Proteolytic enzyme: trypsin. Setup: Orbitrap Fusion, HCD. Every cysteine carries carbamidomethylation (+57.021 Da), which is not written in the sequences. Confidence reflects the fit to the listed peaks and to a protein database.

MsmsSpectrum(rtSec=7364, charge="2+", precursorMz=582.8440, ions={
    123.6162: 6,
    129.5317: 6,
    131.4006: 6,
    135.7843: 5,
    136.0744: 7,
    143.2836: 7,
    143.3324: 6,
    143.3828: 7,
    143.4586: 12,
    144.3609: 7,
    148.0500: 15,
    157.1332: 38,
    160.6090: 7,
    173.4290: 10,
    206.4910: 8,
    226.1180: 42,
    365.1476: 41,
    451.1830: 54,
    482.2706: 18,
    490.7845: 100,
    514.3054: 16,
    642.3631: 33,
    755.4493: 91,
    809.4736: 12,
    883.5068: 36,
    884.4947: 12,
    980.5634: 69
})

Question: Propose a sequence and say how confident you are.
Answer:
1. AIPQLQGYLR[+6.0201] | firm, 99%

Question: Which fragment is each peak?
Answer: [(136.0744, "imm Y"), (157.1332, "a2"), (226.1180, "internal-PQ"), (482.2706, "y8-NH3++"), (490.7845, "y8++"), (514.3054, "y4"), (642.3631, "y5"), (755.4493, "y6"), (883.5068, "y7"), (980.5634, "y8")]

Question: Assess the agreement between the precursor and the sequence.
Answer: The theoretical m/z is 582.8452, which gives an error of -2.0 ppm.

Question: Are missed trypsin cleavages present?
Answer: No.